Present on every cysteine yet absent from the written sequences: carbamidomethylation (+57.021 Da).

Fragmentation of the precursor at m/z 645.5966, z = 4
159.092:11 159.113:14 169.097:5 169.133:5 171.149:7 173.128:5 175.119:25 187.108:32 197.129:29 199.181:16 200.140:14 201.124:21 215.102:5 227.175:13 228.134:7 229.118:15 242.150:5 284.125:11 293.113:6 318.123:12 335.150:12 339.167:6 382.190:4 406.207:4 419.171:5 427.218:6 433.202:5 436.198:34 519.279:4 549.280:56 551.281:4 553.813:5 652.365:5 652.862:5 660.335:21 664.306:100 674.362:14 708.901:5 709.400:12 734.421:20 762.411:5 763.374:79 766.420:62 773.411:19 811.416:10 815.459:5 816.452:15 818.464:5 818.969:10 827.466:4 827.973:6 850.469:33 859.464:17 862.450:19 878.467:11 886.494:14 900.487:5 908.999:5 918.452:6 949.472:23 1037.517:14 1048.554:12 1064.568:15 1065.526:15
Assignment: GK[Methyl]LTGM[Oxidation]AFR[Methyl]VPTIDVSVVDLTCR, moderate, 75% / GK[Methyl]LTGMAFR[Methyl]VP[Oxidation]TIDVSVVDLTCR, very low, 5% / other, very low, 20%
Too few site-determining ions to place the modification firmly.
Identified fragments (first sequence): 159.11 = int. VS-CO, 169.10 = int. VS-H2O, 169.13 = int. VP-CO, 175.12 = y1, 187.11 = int. VS, 197.13 = int. VP, 200.14 = b2, 201.12 = int. ID-CO, 215.10 = int. DV, 229.12 = int. ID, 318.12 = y2-NH3, 335.15 = y2, 382.19 = y6++, 419.17 = y3-NH3, 427.22 = int. PTID, 436.20 = y3, 549.28 = y4, 652.37 = b12++, 652.86 = b12++ iso1, 664.31 = y5, 708.90 = b13++, 763.37 = y6, 766.42 = b14++, 850.47 = b16-H2O++, 859.46 = b16++, 862.45 = y7, 900.49 = b17-NH3++, 909.00 = b17++, 949.47 = y8, 1048.55 = y9

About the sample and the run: The enzyme used for digestion was trypsin. Analysis was carried out on Q Exactive.